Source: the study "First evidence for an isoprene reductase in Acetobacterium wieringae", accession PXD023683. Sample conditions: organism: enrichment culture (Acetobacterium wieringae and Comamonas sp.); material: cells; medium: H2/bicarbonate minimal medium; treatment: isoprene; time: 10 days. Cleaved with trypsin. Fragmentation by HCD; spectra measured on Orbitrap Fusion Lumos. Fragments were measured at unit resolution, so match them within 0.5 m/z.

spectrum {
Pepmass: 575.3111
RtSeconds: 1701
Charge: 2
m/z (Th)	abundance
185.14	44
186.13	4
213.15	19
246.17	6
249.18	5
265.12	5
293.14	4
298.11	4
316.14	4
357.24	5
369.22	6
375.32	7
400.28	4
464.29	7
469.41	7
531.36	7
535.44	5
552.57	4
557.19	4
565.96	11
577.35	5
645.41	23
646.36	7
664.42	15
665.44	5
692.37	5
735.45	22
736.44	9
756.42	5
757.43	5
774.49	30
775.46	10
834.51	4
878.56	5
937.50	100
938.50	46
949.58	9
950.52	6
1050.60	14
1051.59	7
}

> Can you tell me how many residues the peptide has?
10 residues long.

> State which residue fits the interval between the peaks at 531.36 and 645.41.
A residue mass of 114.04, that of asparagine (N), matches the observed gap of 114.05.

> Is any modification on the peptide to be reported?
No modifications to list.

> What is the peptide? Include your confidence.
- VLYENGVEVK	secure, 99%

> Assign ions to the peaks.
937.50 y8 | 938.50 y8 isotope | 185.14 a2 | 774.49 y7 | 645.41 y6 | 213.15 b2 | 1050.60 y9 | 775.46 b7 | 375.32 y3 | 469.41 y8++ | 1051.59 y9 isotope | 646.36 y6 isotope | 531.36 y5 | 246.17 y2 | 357.24 y3-H2O | 756.42 y7-H2O

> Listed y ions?
y2, y3, y5, y6, y7, y8 and y9.

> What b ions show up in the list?
b2 and b7.